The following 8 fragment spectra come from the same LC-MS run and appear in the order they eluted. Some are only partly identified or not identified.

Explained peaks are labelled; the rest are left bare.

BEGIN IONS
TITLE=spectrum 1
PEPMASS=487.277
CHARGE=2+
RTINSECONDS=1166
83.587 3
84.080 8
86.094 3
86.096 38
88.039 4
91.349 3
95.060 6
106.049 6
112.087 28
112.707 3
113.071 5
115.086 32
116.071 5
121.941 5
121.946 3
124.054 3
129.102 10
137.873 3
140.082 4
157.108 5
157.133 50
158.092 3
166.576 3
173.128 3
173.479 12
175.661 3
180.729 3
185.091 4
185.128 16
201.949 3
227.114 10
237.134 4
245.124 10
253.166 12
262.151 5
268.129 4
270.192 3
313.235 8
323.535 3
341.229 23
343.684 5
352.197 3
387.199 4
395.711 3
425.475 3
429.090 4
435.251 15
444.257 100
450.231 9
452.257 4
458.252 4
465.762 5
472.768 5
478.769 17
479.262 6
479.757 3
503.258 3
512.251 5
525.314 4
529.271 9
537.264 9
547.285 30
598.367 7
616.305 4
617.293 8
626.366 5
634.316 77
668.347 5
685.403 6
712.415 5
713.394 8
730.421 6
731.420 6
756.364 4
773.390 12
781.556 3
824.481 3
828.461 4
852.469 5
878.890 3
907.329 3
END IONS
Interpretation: unknown

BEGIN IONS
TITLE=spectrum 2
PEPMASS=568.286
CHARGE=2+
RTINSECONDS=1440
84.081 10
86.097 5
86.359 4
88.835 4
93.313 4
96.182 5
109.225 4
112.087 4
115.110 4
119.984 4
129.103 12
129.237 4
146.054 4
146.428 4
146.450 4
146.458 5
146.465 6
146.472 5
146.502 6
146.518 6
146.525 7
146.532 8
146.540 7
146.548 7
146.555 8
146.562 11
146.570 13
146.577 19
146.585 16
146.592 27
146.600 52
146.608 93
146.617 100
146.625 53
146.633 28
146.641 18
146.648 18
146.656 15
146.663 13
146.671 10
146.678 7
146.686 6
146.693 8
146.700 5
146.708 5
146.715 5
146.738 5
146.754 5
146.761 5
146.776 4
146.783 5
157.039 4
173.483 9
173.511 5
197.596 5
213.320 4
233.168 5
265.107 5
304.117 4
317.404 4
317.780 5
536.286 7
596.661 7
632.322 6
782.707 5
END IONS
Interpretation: not identified

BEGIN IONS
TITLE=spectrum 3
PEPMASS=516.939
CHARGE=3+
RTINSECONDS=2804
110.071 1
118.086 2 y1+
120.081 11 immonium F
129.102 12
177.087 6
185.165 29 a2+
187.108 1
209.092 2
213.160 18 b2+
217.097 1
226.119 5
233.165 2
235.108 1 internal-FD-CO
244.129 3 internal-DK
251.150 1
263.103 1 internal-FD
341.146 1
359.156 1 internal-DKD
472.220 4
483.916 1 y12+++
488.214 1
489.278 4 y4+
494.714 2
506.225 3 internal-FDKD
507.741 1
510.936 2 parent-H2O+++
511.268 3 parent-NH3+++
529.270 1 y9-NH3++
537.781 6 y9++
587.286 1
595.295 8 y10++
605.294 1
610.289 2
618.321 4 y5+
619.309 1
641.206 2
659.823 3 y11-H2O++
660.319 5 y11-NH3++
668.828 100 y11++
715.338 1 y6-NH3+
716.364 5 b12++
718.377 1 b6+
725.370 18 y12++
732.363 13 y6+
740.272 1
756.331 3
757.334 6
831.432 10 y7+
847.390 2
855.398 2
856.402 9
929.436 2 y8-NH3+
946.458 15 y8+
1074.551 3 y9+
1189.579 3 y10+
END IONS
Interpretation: VLFDKDVNERNTV [0.99]

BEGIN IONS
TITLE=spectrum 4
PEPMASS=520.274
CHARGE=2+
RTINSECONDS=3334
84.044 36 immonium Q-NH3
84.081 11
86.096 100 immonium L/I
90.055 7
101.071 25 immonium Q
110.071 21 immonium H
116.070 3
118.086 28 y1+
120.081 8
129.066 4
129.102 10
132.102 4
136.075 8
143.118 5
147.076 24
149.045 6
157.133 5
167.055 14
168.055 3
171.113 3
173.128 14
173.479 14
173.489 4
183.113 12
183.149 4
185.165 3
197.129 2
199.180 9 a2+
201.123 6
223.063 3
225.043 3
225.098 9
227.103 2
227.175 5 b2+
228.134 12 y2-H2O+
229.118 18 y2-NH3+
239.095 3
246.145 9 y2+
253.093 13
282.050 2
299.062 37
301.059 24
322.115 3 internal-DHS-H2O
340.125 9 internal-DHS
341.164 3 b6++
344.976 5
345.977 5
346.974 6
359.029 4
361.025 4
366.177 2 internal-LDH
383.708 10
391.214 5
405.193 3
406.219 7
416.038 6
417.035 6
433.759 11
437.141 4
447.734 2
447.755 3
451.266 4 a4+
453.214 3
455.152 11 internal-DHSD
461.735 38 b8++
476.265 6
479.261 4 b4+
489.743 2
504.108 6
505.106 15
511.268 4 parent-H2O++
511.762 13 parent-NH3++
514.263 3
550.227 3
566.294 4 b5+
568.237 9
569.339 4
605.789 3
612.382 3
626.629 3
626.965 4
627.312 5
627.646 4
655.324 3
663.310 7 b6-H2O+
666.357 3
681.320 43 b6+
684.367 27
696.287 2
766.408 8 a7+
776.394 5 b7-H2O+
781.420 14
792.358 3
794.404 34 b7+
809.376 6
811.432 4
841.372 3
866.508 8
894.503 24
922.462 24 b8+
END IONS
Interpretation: LLDHSDIQV [0.95]

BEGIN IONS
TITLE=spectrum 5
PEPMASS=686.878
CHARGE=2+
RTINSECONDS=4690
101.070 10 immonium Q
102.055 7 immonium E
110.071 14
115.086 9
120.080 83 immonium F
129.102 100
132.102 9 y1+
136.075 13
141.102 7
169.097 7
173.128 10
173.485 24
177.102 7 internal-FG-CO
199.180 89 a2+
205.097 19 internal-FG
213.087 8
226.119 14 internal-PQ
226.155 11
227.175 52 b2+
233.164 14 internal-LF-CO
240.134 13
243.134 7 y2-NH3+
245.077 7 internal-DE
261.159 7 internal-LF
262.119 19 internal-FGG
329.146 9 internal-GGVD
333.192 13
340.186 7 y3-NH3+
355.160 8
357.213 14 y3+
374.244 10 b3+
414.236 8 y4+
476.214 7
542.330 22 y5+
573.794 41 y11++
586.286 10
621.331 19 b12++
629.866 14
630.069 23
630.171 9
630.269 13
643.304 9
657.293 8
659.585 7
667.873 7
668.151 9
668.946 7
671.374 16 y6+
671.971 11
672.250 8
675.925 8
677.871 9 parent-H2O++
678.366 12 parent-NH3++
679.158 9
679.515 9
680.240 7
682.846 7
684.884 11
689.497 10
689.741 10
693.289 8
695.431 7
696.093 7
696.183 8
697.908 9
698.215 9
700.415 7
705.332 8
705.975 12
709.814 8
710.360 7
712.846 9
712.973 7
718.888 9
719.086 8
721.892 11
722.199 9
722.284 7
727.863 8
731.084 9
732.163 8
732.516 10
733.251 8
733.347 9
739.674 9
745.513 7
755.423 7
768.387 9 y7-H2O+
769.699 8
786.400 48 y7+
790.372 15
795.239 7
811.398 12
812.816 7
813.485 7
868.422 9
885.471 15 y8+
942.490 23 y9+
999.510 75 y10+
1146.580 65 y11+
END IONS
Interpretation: LLFGGVDEKGPQL [0.99]

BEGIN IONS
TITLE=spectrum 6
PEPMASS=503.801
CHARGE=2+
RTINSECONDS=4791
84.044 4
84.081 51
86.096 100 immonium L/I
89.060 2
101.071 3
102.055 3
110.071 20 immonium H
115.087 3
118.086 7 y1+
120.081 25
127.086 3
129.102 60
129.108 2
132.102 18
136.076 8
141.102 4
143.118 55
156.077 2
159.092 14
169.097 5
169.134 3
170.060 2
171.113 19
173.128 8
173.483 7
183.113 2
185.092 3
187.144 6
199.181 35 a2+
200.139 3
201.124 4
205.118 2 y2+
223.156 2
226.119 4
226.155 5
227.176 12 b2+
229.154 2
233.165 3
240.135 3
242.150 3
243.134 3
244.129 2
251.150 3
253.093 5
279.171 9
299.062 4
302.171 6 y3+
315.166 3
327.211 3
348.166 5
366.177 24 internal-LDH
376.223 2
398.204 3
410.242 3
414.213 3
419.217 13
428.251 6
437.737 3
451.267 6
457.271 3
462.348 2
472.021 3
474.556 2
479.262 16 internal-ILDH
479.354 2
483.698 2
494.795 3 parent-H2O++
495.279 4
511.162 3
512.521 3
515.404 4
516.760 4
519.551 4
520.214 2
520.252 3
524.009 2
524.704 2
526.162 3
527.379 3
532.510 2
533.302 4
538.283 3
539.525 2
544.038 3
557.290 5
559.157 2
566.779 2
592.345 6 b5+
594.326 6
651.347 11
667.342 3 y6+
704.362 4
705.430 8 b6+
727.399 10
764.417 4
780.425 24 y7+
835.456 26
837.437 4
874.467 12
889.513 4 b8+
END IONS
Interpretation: LILDHLPSV [0.80]; or something unlisted [0.20]
Probably co-isolated: GIADKIEFI (2+, m/z 503.28): y1+ 132.102, b2+ 171.113, b3+ 242.150, y2+ 279.171, b7+ 727.399, y6+ 764.417, y7+ 835.456, b8+ 874.467

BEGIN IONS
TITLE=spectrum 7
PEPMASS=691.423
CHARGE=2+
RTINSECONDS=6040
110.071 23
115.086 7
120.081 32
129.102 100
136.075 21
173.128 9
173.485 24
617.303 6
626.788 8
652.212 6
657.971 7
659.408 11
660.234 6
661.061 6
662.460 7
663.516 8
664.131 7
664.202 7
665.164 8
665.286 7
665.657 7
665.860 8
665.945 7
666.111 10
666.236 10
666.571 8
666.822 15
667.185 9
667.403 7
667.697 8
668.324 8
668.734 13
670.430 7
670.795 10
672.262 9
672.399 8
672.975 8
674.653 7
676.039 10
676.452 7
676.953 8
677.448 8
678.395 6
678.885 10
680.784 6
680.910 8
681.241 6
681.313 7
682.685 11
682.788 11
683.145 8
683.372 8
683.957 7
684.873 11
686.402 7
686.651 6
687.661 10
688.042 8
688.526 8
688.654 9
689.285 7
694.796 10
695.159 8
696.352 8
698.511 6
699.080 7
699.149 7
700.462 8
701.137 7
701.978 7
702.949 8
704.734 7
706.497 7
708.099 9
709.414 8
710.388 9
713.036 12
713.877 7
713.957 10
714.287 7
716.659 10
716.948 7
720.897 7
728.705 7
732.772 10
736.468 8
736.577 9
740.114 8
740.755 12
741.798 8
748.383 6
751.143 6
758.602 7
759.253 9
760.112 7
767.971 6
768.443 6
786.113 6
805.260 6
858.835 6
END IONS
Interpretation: not identified

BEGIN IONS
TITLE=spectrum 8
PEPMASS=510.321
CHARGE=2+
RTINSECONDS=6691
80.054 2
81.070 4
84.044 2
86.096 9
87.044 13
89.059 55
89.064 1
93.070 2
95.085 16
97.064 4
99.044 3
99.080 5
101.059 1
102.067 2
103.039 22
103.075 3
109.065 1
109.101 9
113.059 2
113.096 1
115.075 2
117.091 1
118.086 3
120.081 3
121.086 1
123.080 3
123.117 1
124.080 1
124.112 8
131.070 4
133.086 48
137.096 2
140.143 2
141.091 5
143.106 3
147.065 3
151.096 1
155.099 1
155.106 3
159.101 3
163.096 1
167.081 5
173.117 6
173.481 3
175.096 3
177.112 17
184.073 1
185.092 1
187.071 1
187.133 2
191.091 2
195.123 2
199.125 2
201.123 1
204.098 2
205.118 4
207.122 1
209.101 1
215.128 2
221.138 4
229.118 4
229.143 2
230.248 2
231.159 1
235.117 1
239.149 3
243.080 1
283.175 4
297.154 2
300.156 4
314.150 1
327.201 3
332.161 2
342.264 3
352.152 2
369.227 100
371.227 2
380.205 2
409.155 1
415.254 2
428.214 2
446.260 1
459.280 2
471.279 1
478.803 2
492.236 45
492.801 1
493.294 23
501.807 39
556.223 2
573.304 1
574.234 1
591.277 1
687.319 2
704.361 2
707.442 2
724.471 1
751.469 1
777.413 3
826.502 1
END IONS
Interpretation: no confident match

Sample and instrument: Species sampled: Homo sapiens. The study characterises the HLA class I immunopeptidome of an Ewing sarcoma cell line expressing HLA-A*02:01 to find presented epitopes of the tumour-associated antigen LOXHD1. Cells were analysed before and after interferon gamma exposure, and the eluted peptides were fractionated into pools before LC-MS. The sample: run type: fraction series; strain: SK-N-MC expressing HLA-A*02:01; material: cells; health: Ewing sarcoma; treatment: interferon gamma; dose: 100 IU/mL; time: 24 h; extract: HLA class I peptides (bb7.2 immunoprecipitation); fraction: 7. Data were acquired on peptides that had not been treated with a protease. MS2 spectra: HCD, acquired on Orbitrap Fusion.